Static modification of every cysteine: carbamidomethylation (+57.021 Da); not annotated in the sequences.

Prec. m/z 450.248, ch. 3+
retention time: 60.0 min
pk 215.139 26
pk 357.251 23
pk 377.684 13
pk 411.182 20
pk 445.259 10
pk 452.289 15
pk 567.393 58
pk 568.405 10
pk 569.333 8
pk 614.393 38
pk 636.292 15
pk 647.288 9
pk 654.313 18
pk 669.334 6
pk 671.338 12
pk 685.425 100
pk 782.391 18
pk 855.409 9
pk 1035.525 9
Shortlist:
1. CLHSVGQPLPLK, probability 0.90
PTMs: only the fixed ones
Explained intensity: 32%
Bonds covered: 4 of 11
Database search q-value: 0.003
Neutral mass: 1347.722 Da
Fragment ions:
357.251 y3
567.393 y5
411.182 b3
654.313 b6
636.292 b6-H2O

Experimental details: Source species: Xenopus laevis. Proteins were cut into peptides with trypsin. Data were collected on TripleTOF 4600.